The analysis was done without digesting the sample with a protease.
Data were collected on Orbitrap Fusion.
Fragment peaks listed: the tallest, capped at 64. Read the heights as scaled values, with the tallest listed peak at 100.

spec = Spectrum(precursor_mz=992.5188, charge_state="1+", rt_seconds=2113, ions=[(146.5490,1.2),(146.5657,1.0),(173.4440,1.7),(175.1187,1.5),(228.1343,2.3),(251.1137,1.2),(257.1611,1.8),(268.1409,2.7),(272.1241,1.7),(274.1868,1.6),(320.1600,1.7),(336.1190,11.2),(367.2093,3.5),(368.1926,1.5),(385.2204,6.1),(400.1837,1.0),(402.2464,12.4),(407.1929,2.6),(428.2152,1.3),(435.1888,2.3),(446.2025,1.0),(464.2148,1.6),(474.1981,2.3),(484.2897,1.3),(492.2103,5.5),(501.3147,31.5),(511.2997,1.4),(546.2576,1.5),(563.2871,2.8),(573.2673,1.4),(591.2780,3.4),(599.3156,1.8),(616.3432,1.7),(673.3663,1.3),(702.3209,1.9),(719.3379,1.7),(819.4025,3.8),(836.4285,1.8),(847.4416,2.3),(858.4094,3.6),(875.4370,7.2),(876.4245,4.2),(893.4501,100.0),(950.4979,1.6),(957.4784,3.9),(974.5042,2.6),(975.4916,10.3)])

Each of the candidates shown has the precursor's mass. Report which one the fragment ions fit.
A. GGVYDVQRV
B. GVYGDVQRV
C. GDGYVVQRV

Answer: B
The b and y ion matches total 8 for A, 11 for B and 7 for C.

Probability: 95%
Peak identities: {"274.1868": "y2", "402.2464": "y3", "501.3147": "y4", "616.3432": "y5", "673.3663": "y6", "836.4285": "y7", "320.1600": "b3", "492.2103": "b5", "591.2780": "b6", "719.3379": "b7", "875.4370": "b8", "484.2897": "y4-NH3", "599.3156": "y5-NH3", "819.4025": "y7-NH3", "474.1981": "b5-H2O", "573.2673": "b6-H2O", "858.4094": "b8-NH3", "464.2148": "a5", "563.2871": "a6", "847.4416": "a8", "974.5042": "prec-H2O", "975.4916": "prec-NH3", "272.1241": "GDV internal", "336.1190": "YGD internal", "400.1837": "GDVQ internal", "435.1888": "VYGD internal"}